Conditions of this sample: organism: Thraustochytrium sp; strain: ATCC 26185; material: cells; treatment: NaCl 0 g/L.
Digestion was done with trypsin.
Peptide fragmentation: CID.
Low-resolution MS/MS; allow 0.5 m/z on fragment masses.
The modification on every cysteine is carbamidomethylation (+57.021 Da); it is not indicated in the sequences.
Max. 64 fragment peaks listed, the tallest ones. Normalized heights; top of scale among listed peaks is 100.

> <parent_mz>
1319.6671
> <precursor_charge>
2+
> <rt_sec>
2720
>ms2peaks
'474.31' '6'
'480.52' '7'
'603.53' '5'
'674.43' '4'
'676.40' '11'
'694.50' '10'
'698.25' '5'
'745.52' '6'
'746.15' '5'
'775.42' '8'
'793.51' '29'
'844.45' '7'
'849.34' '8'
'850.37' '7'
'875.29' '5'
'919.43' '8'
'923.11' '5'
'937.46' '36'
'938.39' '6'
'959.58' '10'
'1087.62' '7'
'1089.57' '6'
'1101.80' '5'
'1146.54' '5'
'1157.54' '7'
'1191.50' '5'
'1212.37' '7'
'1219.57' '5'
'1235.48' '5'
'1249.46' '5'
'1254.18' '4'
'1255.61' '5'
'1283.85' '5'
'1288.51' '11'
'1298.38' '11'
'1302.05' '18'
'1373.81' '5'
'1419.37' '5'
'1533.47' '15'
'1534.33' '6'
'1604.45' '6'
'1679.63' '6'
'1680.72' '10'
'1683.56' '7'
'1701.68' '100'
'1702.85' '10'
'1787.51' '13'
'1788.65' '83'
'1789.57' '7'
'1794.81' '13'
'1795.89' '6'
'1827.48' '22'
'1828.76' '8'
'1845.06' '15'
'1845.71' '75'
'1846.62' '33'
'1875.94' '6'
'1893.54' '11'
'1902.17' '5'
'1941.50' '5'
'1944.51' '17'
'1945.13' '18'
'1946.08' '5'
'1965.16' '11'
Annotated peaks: 474.31 y4, 674.43 y6 +AE, 745.52 y7 +A, 844.45 y8 +V, 959.58 y9 +D, 1288.51 y12 +SIE, 1533.47 y15 +GGM, 1701.68 y17 +PA, 1788.65 y18 +S, 1845.71 y19 +G, 1945.13 y20 +V, 694.50 b7, 793.51 b8 +V, 937.46 b10 +GS, 1219.57 b14, 1679.63 b18, 1794.81 b19 +D, 1965.16 b21 +VA, 1683.56 y17-H2O, 1828.76 y19-NH3, 676.40 b7-H2O, 775.42 b8-H2O, 919.43 b10-H2O, 1087.62 b12-H2O, 1875.94 b20-H2O, 1191.50 a14, 938.39 b10 iso1, 1534.33 y15 iso1, 1702.85 y17 iso1, 1789.57 y18 iso1, 1795.89 b19 iso1, 1846.62 y19 iso1, 1946.08 y20 iso1
Interpretation: SHVGVTLVGSPAGGMSIEDVAAETPEK
Match confidence: confident
Runners-up: n/a
PTMs: none
Precursor error: +9.1 ppm
Cleavages seen: 12 of 26
Neutral mass: 2637.320 Da
Residues the ladder does not order: S1-L7, P11-A12, S16-E18, A22-E23, T24-K27